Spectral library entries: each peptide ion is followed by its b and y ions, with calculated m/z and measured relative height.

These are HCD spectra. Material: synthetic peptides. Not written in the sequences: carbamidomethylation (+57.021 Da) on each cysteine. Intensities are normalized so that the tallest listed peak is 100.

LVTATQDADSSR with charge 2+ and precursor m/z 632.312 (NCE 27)
- 1051.465 <100> <y(10)>
- 213.160 <67> <b(2)>
- 879.380 <58> <y(8)>
- 526.236 <47> <y(10)²⁺>
- 778.333 <36> <y(7)>
- 950.417 <33> <y(9)>
- 650.274 <32> <y(6)>
- 314.207 <22> <b(3)>
- 440.194 <19> <y(8)²⁺>
- 175.119 <16> <y(1)>
- 535.247 <14> <y(5)>
- 575.770 <10> <y(11)²⁺>
- 349.183 <9> <y(3)>
- 385.245 <7> <b(4)>
- 464.210 <7> <y(4)>
- 486.292 <6> <b(5)>
- 262.151 <4> <y(2)>
- 475.712 <2> <y(9)²⁺>

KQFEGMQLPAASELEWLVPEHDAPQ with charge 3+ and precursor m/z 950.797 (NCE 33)
- 244.129 <100> <y(2)>
- 793.348 <88> <y(7)>
- 962.476 <40> <b(8)>
- 892.416 <40> <y(8)>
- 147.076 <18> <y(1)>
- 567.252 <16> <y(5)>
- 849.392 <13> <b(7)>
- 1005.500 <10> <y(9)>
- 709.343 <9> <b(13)²⁺>
- 830.406 <8> <b(15)²⁺>
- 923.446 <8> <b(16)²⁺>
- 721.334 <8> <b(6)>
- 1191.579 <7> <y(10)>
- 601.305 <7> <b(11)²⁺>
- 765.885 <6> <b(14)²⁺>
- 315.166 <6> <y(3)>
- 1201.603 <5> <b(11)>
- 530.268 <5> <b(9)²⁺>
- 533.272 <5> <b(4)>
- 565.787 <4> <b(10)²⁺>
- 1130.566 <4> <b(10)>
- 644.821 <3> <b(12)²⁺>
- 1320.622 <3> <y(11)>
- 590.293 <3> <b(5)>
- 696.295 <3> <y(6)>
- 1417.678 <3> <b(13)>
- 404.229 <3> <b(3)>
- 481.742 <3> <b(8)²⁺>
- 1288.635 <3> <b(12)>
- 257.161 <2> <b(2)>
- 979.988 <2> <b(17)²⁺>
- 397.177 <2> <y(7)²⁺>
- 1059.529 <2> <b(9)>
- 425.200 <2> <b(7)²⁺>
- 1268.612 <1> <b(22)²⁺>
- 1304.131 <1> <b(23)²⁺>

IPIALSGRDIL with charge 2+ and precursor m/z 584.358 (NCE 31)
- 957.573 <100> <y(9)>
- 773.452 <46> <y(7)>
- 527.816 <41> <y(10)²⁺>
- 844.489 <40> <y(8)>
- 211.144 <38> <b(2)>
- 132.102 <25> <y(1)>
- 1054.625 <22> <y(10)>
- 660.367 <21> <y(6)>

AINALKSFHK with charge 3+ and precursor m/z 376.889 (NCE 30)
- 472.769 <100> <y(8)²⁺>
- 518.272 <93> <y(4)>
- 646.367 <87> <y(5)>
- 299.171 <70> <b(3)>
- 759.451 <69> <y(6)>
- 147.113 <49> <y(1)>
- 284.172 <47> <y(2)>
- 185.128 <45> <b(2)>
- 415.748 <37> <y(7)²⁺>
- 529.311 <34> <y(9)²⁺>
- 830.488 <28> <y(7)>
- 380.229 <19> <y(6)²⁺>
- 431.240 <17> <y(3)>
- 944.531 <10> <y(8)>
- 323.687 <8> <y(5)²⁺>
- 370.208 <3> <b(4)>
- 259.640 <2> <y(4)²⁺>

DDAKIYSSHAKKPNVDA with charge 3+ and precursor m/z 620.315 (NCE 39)
- 231.061 <100> <b(2)>
- 515.246 <58> <y(5)>
- 543.277 <56> <b(5)>
- 658.833 <27> <y(12)²⁺>
- 205.082 <25> <y(2)>
- 842.473 <23> <y(8)>
- 715.375 <23> <y(13)²⁺>
- 643.341 <23> <y(6)>
- 490.270 <19> <y(9)²⁺>
- 771.436 <17> <y(7)>
- 302.098 <16> <b(3)>
- 430.193 <16> <b(4)>
- 577.302 <11> <y(11)²⁺>
- 706.341 <10> <b(6)>
- 509.235 <8> <b(9)²⁺>
- 533.786 <8> <y(10)²⁺>
- 779.423 <8> <y(14)²⁺>
- 793.373 <6> <b(7)>
- 880.405 <6> <b(8)>
- 304.150 <5> <y(3)>
- 1153.596 <5> <y(11)>
- 672.849 <4> <b(12)²⁺>
- 979.532 <4> <y(9)>
- 1066.564 <4> <y(10)>
- 544.754 <4> <b(10)²⁺>
- 418.193 <3> <y(4)>

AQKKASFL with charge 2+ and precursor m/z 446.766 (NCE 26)
- 693.429 <100> <y(6)>
- 200.103 <43> <b(2)>
- 132.102 <34> <y(1)>
- 381.219 <21> <b(7)²⁺>
- 565.334 <21> <y(5)>
- 279.170 <18> <y(2)>
- 761.430 <17> <b(7)>
- 411.248 <16> <y(7)²⁺>
- 437.239 <10> <y(4)>
- 527.330 <9> <b(5)>
- 347.218 <4> <y(6)²⁺>

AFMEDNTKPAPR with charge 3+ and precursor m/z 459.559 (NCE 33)
- 440.262 <100> <y(4)>
- 579.782 <49> <y(10)²⁺>
- 514.262 <26> <y(9)²⁺>
- 449.741 <20> <y(8)²⁺>
- 568.357 <20> <y(5)>
- 898.474 <17> <y(8)>
- 219.113 <14> <b(2)>
- 669.404 <13> <y(6)>
- 175.119 <12> <y(1)>
- 272.172 <11> <y(2)>
- 783.447 <9> <y(7)>
- 1027.517 <8> <y(9)>
- 392.227 <8> <y(7)²⁺>
- 343.209 <4> <y(3)>
- 653.316 <4> <y(11)²⁺>
- 220.634 <3> <y(4)²⁺>
- 335.206 <2> <y(6)²⁺>

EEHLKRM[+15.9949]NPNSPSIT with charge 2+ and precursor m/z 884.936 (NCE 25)
- 825.407 <100> <b(14)²⁺>
- 676.822 <32> <b(11)²⁺>
- 755.893 <28> <y(13)²⁺>
- 417.234 <26> <y(4)>
- 768.865 <21> <b(13)²⁺>
- 715.362 <19> <y(7)>
- 1054.510 <15> <b(8)>
- 396.151 <12> <b(3)>
- 820.415 <12> <y(14)²⁺>
- 1132.542 <12> <y(10)>
- 509.235 <11> <b(4)>
- 1352.638 <10> <b(11)>
- 504.266 <8> <y(5)>
- 1260.636 <6> <y(11)>
- 1265.606 <6> <b(10)>
- 633.306 <5> <b(10)²⁺>
- 637.330 <5> <b(5)>
- 725.349 <4> <b(12)²⁺>
- 940.467 <4> <b(7)>
- 687.364 <3> <y(12)²⁺>
- 829.405 <3> <y(8)>

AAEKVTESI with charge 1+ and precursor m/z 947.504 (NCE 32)
- 499.287 <100> <b(5)>
- 400.219 <34> <b(4)>
- 600.335 <27> <b(6)>
- 272.124 <25> <b(3)>
- 729.378 <17> <b(7)>
- 143.081 <14> <b(2)>
- 676.388 <10> <y(6)>
- 816.410 <10> <b(8)>
- 219.134 <5> <y(2)>

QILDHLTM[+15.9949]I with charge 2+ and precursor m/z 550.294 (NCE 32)
- 279.137 <100> <y(2)>
- 858.439 <88> <y(7)>
- 242.150 <69> <b(2)>
- 132.102 <62> <y(1)>
- 380.185 <35> <y(3)>
- 821.452 <28> <b(7)>
- 484.747 <23> <b(8)²⁺>
- 745.355 <21> <y(6)>
- 720.404 <21> <b(6)>
- 630.328 <16> <y(5)>
- 968.487 <15> <b(8)>
- 607.320 <14> <b(5)>
- 971.523 <13> <y(8)>

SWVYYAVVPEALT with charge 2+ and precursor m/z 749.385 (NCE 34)
- 274.119 <100> <b(2)>
- 530.282 <56> <y(5)>
- 373.187 <43> <b(3)>
- 629.350 <20> <y(6)>
- 770.351 <17> <b(6)>
- 233.150 <15> <y(2)>
- 869.419 <12> <b(7)>
- 120.066 <12> <y(1)>
- 536.250 <9> <b(4)>
- 968.488 <5> <b(8)>
- 699.314 <5> <b(5)>
- 304.187 <3> <y(3)>

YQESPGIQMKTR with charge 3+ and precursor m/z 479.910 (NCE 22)
- 573.800 <100> <y(10)²⁺>
- 465.763 <31> <y(8)²⁺>
- 292.129 <31> <b(2)>
- 509.279 <30> <y(9)²⁺>
- 637.830 <14> <y(11)²⁺>
- 421.172 <5> <b(3)>
- 663.361 <4> <y(5)>
- 535.302 <3> <y(4)>
- 930.519 <2> <y(8)>
- 508.204 <2> <b(4)>
- 662.278 <2> <b(6)>
- 417.237 <2> <y(7)²⁺>
- 404.262 <1> <y(3)>
- 775.362 <1> <b(7)>
- 332.184 <1> <y(5)²⁺>
- 833.466 <1> <y(7)>
- 276.167 <1> <y(2)>
- 268.155 <1> <y(4)²⁺>
- 175.119 <1> <y(1)>

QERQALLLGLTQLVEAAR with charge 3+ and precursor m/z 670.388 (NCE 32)
- 545.304 <100> <y(5)>
- 658.388 <87> <y(6)>
- 839.473 <76> <b(7)>
- 887.495 <75> <y(8)>
- 786.447 <62> <y(7)>
- 726.389 <51> <b(6)>
- 1057.600 <49> <y(10)>
- 1009.579 <49> <b(9)>
- 446.236 <49> <y(4)>
- 505.293 <46> <b(9)²⁺>
- 952.557 <33> <b(8)>
- 420.240 <28> <b(7)²⁺>
- 363.698 <27> <b(6)²⁺>
- 317.193 <26> <y(3)>
- 175.119 <17> <y(1)>
- 612.359 <17> <b(11)²⁺>
- 1122.663 <16> <b(10)>
- 613.305 <14> <b(5)>
- 476.782 <14> <b(8)²⁺>
- 1000.579 <12> <y(9)>
- 1170.684 <10> <y(11)>
- 246.156 <10> <y(2)>
- 561.835 <8> <b(10)²⁺>
- 732.930 <7> <b(13)²⁺>
- 307.156 <7> <b(5)²⁺>
- 444.251 <7> <y(8)²⁺>
- 676.388 <5> <b(12)²⁺>
- 1223.711 <5> <b(11)>
- 393.727 <2> <y(7)²⁺>
- 585.846 <2> <y(11)²⁺>
- 1351.769 <2> <b(12)>
- 414.210 <2> <b(3)>
- 273.156 <2> <y(5)²⁺>
- 1283.768 <2> <y(12)>
- 500.793 <1> <y(9)²⁺>
- 258.108 <1> <b(2)>
- 271.638 <1> <b(4)²⁺>